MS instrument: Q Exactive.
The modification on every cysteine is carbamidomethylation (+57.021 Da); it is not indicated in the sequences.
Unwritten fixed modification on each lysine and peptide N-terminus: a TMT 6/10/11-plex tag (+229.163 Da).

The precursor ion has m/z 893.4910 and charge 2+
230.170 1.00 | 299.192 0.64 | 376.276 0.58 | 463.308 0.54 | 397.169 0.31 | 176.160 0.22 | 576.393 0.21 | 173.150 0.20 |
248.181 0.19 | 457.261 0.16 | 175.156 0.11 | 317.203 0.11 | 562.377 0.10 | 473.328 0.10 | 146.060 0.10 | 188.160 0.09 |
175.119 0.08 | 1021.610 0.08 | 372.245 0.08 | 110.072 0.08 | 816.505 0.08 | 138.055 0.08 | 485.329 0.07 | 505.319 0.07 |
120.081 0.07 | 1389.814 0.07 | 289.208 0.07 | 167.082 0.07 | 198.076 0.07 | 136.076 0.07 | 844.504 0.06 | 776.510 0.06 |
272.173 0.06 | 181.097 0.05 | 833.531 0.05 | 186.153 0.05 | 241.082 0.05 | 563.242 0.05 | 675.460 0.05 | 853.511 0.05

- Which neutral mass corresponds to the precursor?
  The neutral mass is 1784.967 Da, from (m/z − 1.00728) × 2.

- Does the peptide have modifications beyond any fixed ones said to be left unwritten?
  Yes, report phosphorylation on S1.

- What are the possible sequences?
  S[Phospho]PSAISTGTLVSK
How sure: very strong
Other contenders: nothing close

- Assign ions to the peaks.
  - 376.28: y1
- 463.31: y2
- 562.38: y3
- 675.46: y4
- 776.51: y5
- 833.53: y6
- 1021.61: y8
- 1389.81: y12
- 397.17: b1
- 816.51: y6-NH3
- 563.24: b3-H2O
- 844.50: p-H3PO4++
- 230.17: intact tag

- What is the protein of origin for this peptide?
  Histone-lysine N-methyltransferase ASH1L (ASH1L, Q9NR48), residues 22 to 34.

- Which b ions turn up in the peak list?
  b1.

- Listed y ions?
  y1, y2, y3, y4, y5, y6, y8 and y12.

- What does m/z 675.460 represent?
  The peak at m/z 675.460 belongs to y4, i.e. the last 4 residues (LVSK), charge 1+.